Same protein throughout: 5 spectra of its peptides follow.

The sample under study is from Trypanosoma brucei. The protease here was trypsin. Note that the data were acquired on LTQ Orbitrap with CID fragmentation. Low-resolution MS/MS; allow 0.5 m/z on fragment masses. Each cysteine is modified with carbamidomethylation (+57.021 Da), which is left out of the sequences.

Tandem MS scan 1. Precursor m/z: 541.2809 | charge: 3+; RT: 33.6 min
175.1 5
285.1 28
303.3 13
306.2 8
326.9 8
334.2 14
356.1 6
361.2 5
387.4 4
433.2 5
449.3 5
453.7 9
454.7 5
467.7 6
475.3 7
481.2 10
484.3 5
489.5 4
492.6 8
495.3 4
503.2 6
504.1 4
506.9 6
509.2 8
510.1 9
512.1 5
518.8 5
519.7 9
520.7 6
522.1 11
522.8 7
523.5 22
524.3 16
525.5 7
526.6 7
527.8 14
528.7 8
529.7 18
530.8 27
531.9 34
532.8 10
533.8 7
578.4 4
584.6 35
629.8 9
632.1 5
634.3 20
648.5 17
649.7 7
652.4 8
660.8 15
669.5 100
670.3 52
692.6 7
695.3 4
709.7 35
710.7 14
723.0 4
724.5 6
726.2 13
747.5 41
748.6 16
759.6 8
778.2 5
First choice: NGIAVALSEDHKPDR
How sure: almost certain
Could also be: none close
Fragment annotation: 669.5 -> y12^2; 584.6 -> y10^2; 285.1 -> b3; 634.3 -> y5-H2O or y11^2; 726.2 -> y13^2 or b8; 652.4 -> y5; 326.9 -> y5^2; 724.5 -> b14^2; 356.1 -> b4; 175.1 -> y1

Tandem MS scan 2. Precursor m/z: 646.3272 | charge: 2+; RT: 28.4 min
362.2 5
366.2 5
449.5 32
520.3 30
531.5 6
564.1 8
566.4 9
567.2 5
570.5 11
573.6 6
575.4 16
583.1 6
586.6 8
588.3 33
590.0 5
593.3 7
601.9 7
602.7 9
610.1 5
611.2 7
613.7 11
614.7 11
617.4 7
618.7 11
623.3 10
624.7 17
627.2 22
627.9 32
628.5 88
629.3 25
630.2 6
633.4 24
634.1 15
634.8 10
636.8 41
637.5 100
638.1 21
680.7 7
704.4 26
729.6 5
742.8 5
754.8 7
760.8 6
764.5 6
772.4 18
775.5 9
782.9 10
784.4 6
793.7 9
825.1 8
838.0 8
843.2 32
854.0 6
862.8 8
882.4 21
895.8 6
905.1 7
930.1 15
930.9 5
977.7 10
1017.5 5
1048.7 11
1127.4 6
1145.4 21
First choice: AATADSAAIASSGAK
How sure: almost certain
Could also be: none close
Fragment annotation: 637.5 -> p-H2O^2; 588.3 -> b7; 843.2 -> b10; 449.5 -> y5; 520.3 -> y6; 704.4 -> y8; 633.4 -> y7; 1145.4 -> b14; 772.4 -> b9; 575.4 -> y13^2; 1048.7 -> y12; 977.7 -> y11; 775.5 -> y9; 1127.4 -> b14-H2O; 362.2 -> y4; 1017.5 -> b12

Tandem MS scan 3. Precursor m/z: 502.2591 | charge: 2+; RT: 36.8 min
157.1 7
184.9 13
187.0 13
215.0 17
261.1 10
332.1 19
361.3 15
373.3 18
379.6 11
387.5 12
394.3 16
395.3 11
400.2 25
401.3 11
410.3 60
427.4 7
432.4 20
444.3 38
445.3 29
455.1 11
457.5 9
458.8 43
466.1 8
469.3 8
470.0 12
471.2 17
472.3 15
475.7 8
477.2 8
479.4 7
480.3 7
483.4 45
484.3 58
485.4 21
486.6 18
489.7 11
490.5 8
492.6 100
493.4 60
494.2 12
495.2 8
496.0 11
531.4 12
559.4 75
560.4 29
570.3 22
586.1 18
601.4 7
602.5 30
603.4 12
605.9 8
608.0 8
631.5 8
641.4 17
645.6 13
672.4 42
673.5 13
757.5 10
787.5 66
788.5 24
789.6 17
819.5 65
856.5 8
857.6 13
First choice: SPFLDAPEK
How sure: almost certain
Could also be: none close
Fragment annotation: 559.4 -> y5; 819.5 -> y7; 410.3 -> y7^2; 458.8 -> y8^2; 672.4 -> y6; 444.3 -> y4; 332.1 -> b3; 373.3 -> y3; 673.5 -> y6 isotope; 857.6 -> b8; 631.5 -> b6; 157.1 -> a2

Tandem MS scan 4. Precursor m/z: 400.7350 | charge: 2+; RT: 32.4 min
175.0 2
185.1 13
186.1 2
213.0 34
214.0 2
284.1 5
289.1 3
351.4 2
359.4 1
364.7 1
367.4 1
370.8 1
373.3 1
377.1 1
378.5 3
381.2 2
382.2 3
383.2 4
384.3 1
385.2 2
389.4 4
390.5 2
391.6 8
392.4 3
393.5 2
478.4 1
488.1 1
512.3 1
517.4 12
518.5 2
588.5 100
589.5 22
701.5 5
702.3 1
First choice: VLADLNR
How sure: almost certain
Could also be: none close
Fragment annotation: 588.5 -> y5; 213.0 -> b2; 589.5 -> y5 isotope; 185.1 -> a2; 517.4 -> y4; 284.1 -> b3; 701.5 -> y6; 382.2 -> b4-NH3; 289.1 -> y2; 175.0 -> y1; 381.2 -> b4-H2O; 518.5 -> y4 isotope; 702.3 -> y6 isotope

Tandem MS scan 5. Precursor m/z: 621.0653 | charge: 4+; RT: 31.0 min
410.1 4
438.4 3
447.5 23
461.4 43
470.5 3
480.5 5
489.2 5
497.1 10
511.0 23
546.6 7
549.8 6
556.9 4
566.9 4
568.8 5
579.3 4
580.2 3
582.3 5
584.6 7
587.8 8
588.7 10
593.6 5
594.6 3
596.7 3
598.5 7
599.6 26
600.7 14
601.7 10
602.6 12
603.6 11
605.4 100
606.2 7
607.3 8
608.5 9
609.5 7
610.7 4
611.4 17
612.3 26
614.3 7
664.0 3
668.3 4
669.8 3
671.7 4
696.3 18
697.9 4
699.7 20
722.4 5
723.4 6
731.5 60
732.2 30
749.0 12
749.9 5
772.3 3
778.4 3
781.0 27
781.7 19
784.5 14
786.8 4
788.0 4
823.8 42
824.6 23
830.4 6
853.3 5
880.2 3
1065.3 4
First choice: ARIEEAGGHVAENRVNGQLAM(+15.99)SR
How sure: almost certain
Could also be: none close
Fragment annotation: 731.5 -> y13^2; 461.4 -> b9^2; 781.0 -> y14^2; 511.0 -> b10^2; 696.3 -> y12^2; 784.5 -> b8; 778.4 -> y7

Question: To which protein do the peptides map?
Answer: protein-serine/threonine phosphatase (Tb05.30H13.1000, Q57V97).

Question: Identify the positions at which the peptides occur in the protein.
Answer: AATADSAAIASSGAK (9-23), VLADLNR (62-68), SPFLDAPEK (133-141), NGIAVALSEDHKPDR (277-291), ARIEEAGGHVAENRVNGQLAMSR (296-318).

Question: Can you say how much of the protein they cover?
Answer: Sequence coverage: 69/425 residues, 16%.